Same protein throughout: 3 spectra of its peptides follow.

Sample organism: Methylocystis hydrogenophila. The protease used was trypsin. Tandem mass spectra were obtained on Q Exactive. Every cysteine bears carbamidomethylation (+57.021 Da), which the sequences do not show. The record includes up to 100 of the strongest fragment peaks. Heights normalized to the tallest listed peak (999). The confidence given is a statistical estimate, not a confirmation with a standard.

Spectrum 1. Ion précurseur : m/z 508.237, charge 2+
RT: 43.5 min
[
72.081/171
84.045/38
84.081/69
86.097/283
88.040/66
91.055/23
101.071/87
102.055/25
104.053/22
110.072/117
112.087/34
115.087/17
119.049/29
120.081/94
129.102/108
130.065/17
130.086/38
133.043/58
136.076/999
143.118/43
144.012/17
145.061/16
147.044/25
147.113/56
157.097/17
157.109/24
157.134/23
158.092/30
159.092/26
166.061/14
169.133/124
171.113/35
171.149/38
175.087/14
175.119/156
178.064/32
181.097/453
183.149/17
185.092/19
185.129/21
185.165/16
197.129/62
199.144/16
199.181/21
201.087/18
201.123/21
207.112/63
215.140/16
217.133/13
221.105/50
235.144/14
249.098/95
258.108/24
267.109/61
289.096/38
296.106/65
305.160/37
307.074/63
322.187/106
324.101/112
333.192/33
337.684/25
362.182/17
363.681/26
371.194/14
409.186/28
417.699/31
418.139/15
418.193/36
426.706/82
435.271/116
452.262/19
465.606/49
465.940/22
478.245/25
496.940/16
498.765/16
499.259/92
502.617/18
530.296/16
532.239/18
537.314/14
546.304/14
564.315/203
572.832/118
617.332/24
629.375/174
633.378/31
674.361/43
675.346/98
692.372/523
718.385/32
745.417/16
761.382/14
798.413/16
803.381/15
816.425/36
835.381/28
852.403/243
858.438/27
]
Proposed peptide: YCQEIFR
Certainty: 0.99
Assigned peaks: 84.05 = imm(E-H2O), 86.10 = imm(L/I), 101.07 = imm(Q), 102.06 = imm(E), 112.09 = imm(R-NH3), 120.08 = imm(F), 133.04 = imm(C(cam)), 136.08 = imm(Y), 157.11 = y(1)-H2O, 158.09 = y(1)-NH3, 175.12 = y(1), 258.11 = internal QE, 289.10 = internal CQ, 296.11 = a(2), 305.16 = y(2)-NH3, 322.19 = y(2), 324.10 = b(2), 337.68 = y(5)-H2O(2+), 371.19 = internal QEI, 417.70 = y(6)-H2O(2+), 418.14 = internal CQE, 418.19 = y(6)-NH3(2+), 426.71 = y(6)(2+), 435.27 = y(3), 546.30 = y(4)-H2O, 564.32 = y(4), 674.36 = y(5)-H2O, 675.35 = y(5)-NH3, 692.37 = y(5), 835.38 = y(6)-NH3, 852.40 = y(6)

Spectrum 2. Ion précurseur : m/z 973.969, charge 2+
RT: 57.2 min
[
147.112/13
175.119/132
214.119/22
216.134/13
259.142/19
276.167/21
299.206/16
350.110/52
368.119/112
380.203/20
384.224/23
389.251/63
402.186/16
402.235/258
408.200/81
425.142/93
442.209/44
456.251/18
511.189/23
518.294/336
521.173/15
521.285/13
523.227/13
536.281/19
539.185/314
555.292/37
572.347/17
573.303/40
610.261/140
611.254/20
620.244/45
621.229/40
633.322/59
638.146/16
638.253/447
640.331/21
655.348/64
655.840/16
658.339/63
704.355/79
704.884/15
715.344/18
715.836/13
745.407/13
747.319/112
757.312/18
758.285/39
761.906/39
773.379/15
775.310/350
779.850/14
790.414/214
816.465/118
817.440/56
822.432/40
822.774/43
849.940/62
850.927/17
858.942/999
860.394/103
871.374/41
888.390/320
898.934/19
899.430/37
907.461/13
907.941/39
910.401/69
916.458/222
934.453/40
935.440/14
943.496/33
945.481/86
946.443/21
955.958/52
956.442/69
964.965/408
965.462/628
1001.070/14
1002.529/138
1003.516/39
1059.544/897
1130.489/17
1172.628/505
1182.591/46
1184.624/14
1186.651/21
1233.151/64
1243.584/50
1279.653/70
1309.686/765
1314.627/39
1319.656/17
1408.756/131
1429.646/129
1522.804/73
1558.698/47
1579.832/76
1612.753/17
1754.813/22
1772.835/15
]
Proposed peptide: DDHGNVHLGGGALADELTR
Certainty: 0.99
Assigned peaks: 175.12 = y(1), 214.12 = internal NV, 259.14 = y(2)-NH3, 276.17 = y(2), 350.11 = b(3)-H2O, 368.12 = b(3), 389.25 = y(3), 408.20 = internal HGNV, 425.14 = b(4), 511.19 = a(5), 518.29 = y(4), 521.17 = b(5)-H2O, 539.19 = b(5), 610.26 = a(6), 620.24 = b(6)-H2O, 621.23 = b(6)-NH3, 633.32 = y(5), 638.25 = b(6), 655.35 = y(13)(2+), 704.36 = y(6), 704.88 = y(14)(2+), 747.32 = a(7), 758.29 = b(7)-NH3, 761.91 = y(15)(2+), 775.31 = b(7), 779.85 = b(16)(2+), 790.41 = y(16)(2+), 817.44 = y(7), 849.94 = y(17)-H2O(2+), 858.94 = y(17)(2+), 871.37 = b(8)-NH3, 888.39 = b(8), 907.94 = y(18)-NH3(2+), 916.46 = y(18)(2+), 964.97 = p-H2O(2+), 965.46 = p-NH3(2+), 1002.53 = y(10), 1059.54 = y(11), 1130.49 = b(12), 1172.63 = y(12), 1243.58 = b(13), 1309.69 = y(13), 1314.63 = b(14), 1408.76 = y(14), 1429.65 = b(15), 1522.80 = y(15), 1558.70 = b(16), 1579.83 = y(16), 1754.81 = b(18)-H2O, 1772.84 = b(18)

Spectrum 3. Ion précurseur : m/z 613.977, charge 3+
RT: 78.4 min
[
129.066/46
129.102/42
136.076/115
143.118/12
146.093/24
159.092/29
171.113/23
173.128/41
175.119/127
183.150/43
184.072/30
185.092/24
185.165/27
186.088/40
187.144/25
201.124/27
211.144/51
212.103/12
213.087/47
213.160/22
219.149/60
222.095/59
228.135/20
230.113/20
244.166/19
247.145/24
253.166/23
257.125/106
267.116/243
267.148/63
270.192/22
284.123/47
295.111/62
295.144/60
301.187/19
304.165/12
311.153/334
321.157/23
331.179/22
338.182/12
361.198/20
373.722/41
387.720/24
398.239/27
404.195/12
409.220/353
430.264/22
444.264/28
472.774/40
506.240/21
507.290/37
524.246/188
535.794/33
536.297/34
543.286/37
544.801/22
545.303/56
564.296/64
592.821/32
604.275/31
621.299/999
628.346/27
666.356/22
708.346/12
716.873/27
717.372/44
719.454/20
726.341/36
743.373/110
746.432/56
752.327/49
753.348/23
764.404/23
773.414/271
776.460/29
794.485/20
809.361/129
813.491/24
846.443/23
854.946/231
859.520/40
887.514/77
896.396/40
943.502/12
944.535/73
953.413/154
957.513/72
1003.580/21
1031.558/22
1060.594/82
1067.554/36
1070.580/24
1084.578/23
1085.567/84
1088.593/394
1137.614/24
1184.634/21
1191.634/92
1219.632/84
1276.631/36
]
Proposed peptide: MYLRPLLGSGMPDAYR
Certainty: 0.99
Assigned peaks: 136.08 = imm(Y), 143.12 = internal LG-CO, 171.11 = internal LG, 175.12 = y(1), 183.15 = internal PL-CO, 185.09 = internal PD-CO, 211.14 = internal PL, 213.09 = internal PD, 267.12 = a(2), 270.19 = internal LR, 284.12 = internal PDA, 295.11 = b(2), 311.15 = y(5)(2+), 321.16 = y(2)-NH3, 331.18 = b(5)(2+), 338.18 = y(2), 387.72 = b(6)(2+), 409.22 = y(3), 444.26 = b(7)(2+), 472.77 = b(8)(2+), 506.24 = y(4)-H2O, 524.25 = y(4), 535.79 = b(10)-H2O(2+), 536.30 = b(10)-H2O(2+) M+1, 544.80 = b(10)(2+), 564.30 = b(4), 604.28 = y(5)-NH3, 621.30 = y(5), 716.87 = y(13)(2+), 717.37 = y(13)(2+) M+1, 764.40 = y(14)-H2O(2+), 773.41 = y(14)(2+), 809.36 = y(7), 854.95 = y(15)(2+), 859.52 = a(7), 887.51 = b(7), 896.40 = y(8), 944.54 = b(8), 953.41 = y(9), 1060.59 = a(10), 1070.58 = b(10)-H2O, 1088.59 = b(10), 1191.63 = a(11), 1219.63 = b(11), 1276.63 = y(12)

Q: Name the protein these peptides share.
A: Pyrophosphate--fructose 6-phosphate 1-phosphotransferase (pfp, A0ABX6EL37, Methylocystis rosea).

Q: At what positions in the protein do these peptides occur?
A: YCQEIFR (89-95), DDHGNVHLGGGALADELTR (261-279), MYLRPLLGSGMPDAYR (379-394).

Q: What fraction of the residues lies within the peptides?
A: Covered residues: 42/406 (10%).